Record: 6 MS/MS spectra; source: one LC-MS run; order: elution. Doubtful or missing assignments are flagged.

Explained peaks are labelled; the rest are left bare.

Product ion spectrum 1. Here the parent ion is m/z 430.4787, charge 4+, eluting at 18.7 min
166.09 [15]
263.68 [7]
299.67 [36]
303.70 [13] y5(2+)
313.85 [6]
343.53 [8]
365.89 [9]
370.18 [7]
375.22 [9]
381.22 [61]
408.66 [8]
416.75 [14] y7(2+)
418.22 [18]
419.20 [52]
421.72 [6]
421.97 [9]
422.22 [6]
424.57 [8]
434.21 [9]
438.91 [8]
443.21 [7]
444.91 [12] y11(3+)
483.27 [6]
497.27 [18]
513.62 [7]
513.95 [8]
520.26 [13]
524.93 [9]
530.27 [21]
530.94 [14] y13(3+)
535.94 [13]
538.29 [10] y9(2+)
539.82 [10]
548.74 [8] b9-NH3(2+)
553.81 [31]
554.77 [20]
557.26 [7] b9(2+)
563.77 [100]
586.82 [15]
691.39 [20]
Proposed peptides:
1. KEEEKNEPEFAKKL: 90%
Elemental formula: C76H123N19O26; Calculated monoisotopic mass: 1717.8887 Da; Error: -1.7 ppm; Bond coverage: 5 of 13; Measured neutral mass: 1717.886 Da; Residues the ladder does not order: E4-K5, N6-E7, P8-E9, F10-L14

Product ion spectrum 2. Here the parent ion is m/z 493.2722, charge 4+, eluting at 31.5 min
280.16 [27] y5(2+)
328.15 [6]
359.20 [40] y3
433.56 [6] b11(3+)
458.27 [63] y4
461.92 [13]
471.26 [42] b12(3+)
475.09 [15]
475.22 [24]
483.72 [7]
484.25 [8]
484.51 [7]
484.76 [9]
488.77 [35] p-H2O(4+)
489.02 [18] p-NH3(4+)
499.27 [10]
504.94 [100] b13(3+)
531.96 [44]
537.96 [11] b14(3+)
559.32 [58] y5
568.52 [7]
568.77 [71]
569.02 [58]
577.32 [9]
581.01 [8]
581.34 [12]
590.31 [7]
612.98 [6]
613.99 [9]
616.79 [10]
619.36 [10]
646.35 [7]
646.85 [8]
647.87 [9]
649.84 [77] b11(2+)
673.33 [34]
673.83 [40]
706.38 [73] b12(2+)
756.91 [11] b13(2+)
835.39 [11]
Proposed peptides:
1. QRGTLLEKEENITVSPR: 90%
Elemental formula: C83H144N26O29; Calculated monoisotopic mass: 1969.0593 Da; Error: +0.2 ppm; Bond coverage: 4 of 16; Measured neutral mass: 1969.060 Da; Residues the ladder does not order: Q1-N11, S15-R17

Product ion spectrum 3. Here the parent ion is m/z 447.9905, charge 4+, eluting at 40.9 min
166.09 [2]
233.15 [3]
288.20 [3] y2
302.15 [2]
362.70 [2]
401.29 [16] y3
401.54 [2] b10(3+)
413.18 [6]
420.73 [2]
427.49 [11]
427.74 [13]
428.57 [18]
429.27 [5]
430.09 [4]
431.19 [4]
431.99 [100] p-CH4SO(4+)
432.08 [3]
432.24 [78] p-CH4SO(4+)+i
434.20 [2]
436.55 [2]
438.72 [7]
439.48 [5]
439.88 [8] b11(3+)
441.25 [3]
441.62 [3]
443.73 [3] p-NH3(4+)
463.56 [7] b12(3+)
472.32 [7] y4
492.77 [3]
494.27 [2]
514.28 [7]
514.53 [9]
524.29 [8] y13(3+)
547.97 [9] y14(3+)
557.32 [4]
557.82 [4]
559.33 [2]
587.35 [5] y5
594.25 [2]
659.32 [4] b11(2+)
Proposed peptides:
1. M[Oxidation]ATRPPKFEQDAIRL: 90%
Elemental formula: C78H129N23O23S; Calculated monoisotopic mass: 1787.9352 Da; Error: -1.3 ppm; Bond coverage: 6 of 14; Measured neutral mass: 1787.933 Da; Residues the ladder does not order: T3-Q10, R14-L15

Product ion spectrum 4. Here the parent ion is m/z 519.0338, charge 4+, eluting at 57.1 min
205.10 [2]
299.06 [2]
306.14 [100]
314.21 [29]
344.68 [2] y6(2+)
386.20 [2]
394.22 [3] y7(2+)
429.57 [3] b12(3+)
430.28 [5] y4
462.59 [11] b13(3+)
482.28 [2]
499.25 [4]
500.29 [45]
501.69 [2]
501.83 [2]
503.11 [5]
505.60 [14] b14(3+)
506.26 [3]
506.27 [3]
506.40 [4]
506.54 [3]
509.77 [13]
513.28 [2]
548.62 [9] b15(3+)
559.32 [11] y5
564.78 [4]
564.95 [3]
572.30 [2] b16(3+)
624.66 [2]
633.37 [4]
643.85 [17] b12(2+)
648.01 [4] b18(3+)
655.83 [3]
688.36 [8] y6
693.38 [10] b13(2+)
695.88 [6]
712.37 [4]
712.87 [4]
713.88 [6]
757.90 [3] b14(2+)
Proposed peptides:
1. SLKVRDMVTAGQVEEARAL: 90%
Elemental formula: C87H153N27O29S; Calculated monoisotopic mass: 2072.1048 Da; Error: +0.6 ppm; Bond coverage: 6 of 18; Measured neutral mass: 2072.106 Da; Residues the ladder does not order: S1-Q12, R17-A18

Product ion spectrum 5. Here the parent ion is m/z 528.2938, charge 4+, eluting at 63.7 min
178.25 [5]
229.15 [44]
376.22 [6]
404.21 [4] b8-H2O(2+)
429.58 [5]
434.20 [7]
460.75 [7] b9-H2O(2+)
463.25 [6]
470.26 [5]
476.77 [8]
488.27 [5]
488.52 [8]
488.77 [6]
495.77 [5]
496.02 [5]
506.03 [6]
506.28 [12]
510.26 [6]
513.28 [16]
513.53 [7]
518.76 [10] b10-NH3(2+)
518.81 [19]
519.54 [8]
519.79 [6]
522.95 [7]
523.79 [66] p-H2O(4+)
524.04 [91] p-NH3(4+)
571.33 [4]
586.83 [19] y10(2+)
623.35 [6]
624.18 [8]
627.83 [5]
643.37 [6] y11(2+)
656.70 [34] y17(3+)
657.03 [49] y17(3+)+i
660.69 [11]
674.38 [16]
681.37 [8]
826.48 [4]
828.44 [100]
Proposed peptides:
1. AATNRPDVLDQALLRPGRF: 60%
Measured neutral mass: 2109.146 Da

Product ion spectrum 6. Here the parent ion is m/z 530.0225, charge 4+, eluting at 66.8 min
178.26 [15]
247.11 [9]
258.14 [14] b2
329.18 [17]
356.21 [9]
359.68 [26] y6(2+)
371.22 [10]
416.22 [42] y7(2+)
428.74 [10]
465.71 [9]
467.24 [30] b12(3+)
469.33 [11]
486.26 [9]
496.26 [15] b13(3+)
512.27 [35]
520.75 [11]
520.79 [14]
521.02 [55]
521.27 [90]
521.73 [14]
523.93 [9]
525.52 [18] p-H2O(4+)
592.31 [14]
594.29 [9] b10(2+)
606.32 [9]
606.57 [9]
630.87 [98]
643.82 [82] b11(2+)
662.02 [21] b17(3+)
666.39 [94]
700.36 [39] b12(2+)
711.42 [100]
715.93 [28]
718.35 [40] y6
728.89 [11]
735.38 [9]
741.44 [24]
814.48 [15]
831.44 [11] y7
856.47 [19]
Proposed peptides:
1. EKGIDRFDEPVLSMRPLD: 90%
Elemental formula: C92H149N25O30S; Calculated monoisotopic mass: 2116.0623 Da; Error: -0.7 ppm; Bond coverage: 6 of 17; Measured neutral mass: 2116.061 Da; Residues the ladder does not order: E1-K2, G3-P10, M14-L17

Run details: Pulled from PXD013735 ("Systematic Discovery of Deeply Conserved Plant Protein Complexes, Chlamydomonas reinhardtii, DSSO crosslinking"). Sampled organism(s): Chlamydomonas reinhardtii. Co-fractionation and crosslinking mass spectrometry to discover conserved protein complexes in Chlamydomonas reinhardtii. A native cell extract was separated by size exclusion chromatography. Each fraction was crosslinked with DSSO and digested with trypsin or chymotrypsin, and each digest was run twice. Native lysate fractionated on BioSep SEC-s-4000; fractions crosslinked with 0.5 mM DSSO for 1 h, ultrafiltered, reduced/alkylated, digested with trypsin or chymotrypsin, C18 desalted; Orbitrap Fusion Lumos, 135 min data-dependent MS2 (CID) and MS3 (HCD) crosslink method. Experimental condition: run type: fraction series; strain: UTEX 90; material: whole-cell native extract; treatment: DSSO crosslinking (0.5 mM, 1 hour); extract: size exclusion chromatography fraction of native extract; fraction: SEC fraction 15. The proteins were cleaved with chymotrypsin. Spectra were acquired by CID fragmentation; the instrument was Orbitrap Fusion Lumos.